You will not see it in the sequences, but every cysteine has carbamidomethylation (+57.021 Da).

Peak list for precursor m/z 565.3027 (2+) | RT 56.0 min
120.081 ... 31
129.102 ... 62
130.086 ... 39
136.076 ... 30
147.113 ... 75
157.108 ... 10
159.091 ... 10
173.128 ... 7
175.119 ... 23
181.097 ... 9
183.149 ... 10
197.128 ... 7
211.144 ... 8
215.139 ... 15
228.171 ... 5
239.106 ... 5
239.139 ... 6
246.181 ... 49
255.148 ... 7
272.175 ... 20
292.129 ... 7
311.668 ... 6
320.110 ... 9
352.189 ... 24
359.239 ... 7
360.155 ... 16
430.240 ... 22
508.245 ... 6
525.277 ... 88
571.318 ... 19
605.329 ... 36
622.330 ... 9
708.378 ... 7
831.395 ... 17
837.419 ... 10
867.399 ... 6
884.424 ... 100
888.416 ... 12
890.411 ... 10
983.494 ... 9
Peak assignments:
147.113: y1
246.181: y2
605.329: y5
525.277: b5
622.330: b6
311.668: b6++
884.424: b8
983.494: b9
129.102: y1-H2O
130.086: y1-NH3
228.171: y2-H2O
508.245: b5-NH3
867.399: b8-NH3
197.128: internal PV
360.155: internal DPF
120.081: imm F
Proposed peptide: RPVGDPFDVK
Assignment confidence: high
Error: -1.7 ppm | Intensity explained: 64% | Backbone bonds with an ion: 4 of 9 | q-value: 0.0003 | Organism: Homo sapiens | Residues the ladder does not order: R1-D5, F7-D8

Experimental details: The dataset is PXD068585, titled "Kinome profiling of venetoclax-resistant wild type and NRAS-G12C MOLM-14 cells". Organism of origin: Homo sapiens. Conditions of this sample: strain: MOLM-14; material: cells; genotype: NRAS G12C; extract: multiplexed kinase inhibitor bead enrichment. The digestion used trypsin. Run on Q Exactive HF, fragmented with HCD.